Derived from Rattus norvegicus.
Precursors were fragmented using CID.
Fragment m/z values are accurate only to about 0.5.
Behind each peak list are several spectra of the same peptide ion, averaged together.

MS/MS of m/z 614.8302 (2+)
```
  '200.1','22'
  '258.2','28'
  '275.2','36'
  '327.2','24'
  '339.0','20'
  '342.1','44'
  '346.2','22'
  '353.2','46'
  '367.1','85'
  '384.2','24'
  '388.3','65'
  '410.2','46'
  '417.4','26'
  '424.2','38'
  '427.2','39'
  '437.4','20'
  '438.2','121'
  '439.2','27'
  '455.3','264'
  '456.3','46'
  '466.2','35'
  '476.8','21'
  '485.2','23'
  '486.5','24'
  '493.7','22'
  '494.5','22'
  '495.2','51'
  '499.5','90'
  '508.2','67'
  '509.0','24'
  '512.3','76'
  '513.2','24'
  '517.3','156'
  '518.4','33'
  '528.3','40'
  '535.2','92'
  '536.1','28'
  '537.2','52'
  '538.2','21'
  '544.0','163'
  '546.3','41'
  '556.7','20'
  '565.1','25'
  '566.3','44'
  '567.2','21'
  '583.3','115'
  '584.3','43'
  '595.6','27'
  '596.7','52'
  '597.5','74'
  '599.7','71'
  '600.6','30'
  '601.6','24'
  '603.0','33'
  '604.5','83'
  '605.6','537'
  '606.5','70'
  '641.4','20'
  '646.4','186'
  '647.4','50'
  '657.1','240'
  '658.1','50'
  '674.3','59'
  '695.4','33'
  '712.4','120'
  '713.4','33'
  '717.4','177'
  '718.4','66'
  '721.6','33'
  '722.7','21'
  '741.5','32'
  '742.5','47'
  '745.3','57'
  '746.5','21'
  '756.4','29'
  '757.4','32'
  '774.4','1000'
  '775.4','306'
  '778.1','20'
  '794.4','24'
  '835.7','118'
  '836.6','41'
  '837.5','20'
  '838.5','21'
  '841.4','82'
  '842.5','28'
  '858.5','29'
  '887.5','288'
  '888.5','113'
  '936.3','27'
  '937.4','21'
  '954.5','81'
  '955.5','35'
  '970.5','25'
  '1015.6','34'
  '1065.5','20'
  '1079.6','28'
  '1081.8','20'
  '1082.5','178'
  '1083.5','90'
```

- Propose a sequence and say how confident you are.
  AAAQLGAEELQK
Probability correct: 0.99

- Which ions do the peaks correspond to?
  y2-NH3 at 258.2; y2 at 275.2; b4 at 342.1; y3 at 388.3; b5-NH3 at 438.2; b5-NH3 iso1 at 439.2; b5 at 455.3; b5 iso1 at 456.3; b6 at 512.3; b6 iso1 at 513.2; y4 at 517.3; y4 iso1 at 518.4; y10^2+ at 544.0; b7-NH3 at 566.3; b7-NH3 iso1 at 567.2; b7 at 583.3; b7 iso1 at 584.3; precursor-H2O^2+ at 605.6; y5 at 646.4; y5 iso1 at 647.4; b8-NH3 at 695.4; b8 at 712.4; b8 iso1 at 713.4; y6 at 717.4; y6 iso1 at 718.4; y7-H2O at 756.4; y7-NH3 at 757.4; y7 at 774.4; y7 iso1 at 775.4; b9 at 841.4; b9 iso1 at 842.5; y8 at 887.5; y8 iso1 at 888.5; b10 at 954.5; b10 iso1 at 955.5; y9 at 1015.6; b11-NH3 at 1065.5; b11 at 1082.5; b11 iso1 at 1083.5